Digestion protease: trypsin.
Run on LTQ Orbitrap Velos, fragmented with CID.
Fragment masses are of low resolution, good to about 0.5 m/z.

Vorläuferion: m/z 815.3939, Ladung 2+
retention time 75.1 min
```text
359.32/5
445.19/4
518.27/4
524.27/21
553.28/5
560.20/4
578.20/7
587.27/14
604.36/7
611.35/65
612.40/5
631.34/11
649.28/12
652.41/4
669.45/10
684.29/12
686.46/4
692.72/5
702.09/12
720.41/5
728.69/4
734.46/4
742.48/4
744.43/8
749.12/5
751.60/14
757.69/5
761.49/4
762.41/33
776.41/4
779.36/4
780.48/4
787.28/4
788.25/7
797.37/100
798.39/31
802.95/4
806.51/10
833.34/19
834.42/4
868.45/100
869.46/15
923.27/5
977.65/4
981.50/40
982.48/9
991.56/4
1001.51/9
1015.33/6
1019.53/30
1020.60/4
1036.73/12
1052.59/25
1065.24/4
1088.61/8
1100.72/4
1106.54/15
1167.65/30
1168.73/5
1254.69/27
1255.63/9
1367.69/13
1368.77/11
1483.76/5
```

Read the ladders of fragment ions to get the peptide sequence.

In neutral form, the 2+ precursor at m/z 815.3939 has a mass of 1628.773 Da.

Start at 19.018 (water plus a proton) and follow the y series from the C-terminus:
y ion 524.27: +505.25 = an unresolved gap
y ion 611.35: +87.08 = S
y ion 797.37: +186.02 = W
y ion 868.45: +71.08 = A
y ion 981.50: +113.05 = L/I
y ion 1052.59: +71.09 = A
y ion 1167.65: +115.06 = D
y ion 1254.69: +87.04 = S
y ion 1367.69: +113.00 = L/I
Taking the last y ion from MH+ leaves 262.09 = a gap (could be D + F, or D + M(+15.99), or M + M, or V + Y, in either order)

b fragments, read from the N-terminus, starting with one proton (1.007):
b ion 578.20: +577.19 = an unresolved gap
b ion 649.28: +71.08 = A
b ion 762.41: +113.13 = L/I
b ion 833.34: +70.93 = A
b ion 1019.53: +186.19 = W
b ion 1106.54: +87.01 = S
b ion 1483.76: +377.22 = an unresolved gap
From the last b ion to the whole peptide (MH+ - H2O): 128.01 = K/Q

Combined: <262.09>LSDALAWS<377.22>(K/Q). These steps give only the mass of each gap. L stands for leucine or isoleucine, which have the same mass.

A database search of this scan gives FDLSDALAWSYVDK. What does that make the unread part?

The gap of 262.09 is FD, calculated 262.095.
The gap of 377.22 is YVD, calculated 377.159.
Total: 1628.772 Da calculated, 1628.773 Da from the precursor.

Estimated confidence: 99%
Assignments: [(445.19, "b4-H2O"), (524.27, "y4"), (560.20, "b5-H2O"), (578.20, "b5"), (611.35, "y5"), (612.40, "y5 M+1"), (631.34, "b6-H2O"), (649.28, "b6"), (684.29, "y12++"), (734.46, "a7"), (744.43, "b7-H2O"), (762.41, "b7"), (779.36, "y6-H2O"), (780.48, "y6-NH3"), (797.37, "y6"), (798.39, "y6 M+1"), (806.51, "precursor-H2O++"), (833.34, "b8"), (834.42, "b8 M+1"), (868.45, "y7"), (869.46, "y7 M+1"), (981.50, "y8"), (982.48, "y8 M+1"), (991.56, "a9"), (1001.51, "b9-H2O"), (1019.53, "b9"), (1020.60, "b9 M+1"), (1052.59, "y9"), (1088.61, "b10-H2O"), (1106.54, "b10"), (1167.65, "y10"), (1168.73, "y10 M+1"), (1254.69, "y11"), (1255.63, "y11 M+1"), (1367.69, "y12"), (1368.77, "y12 M+1"), (1483.76, "b13")]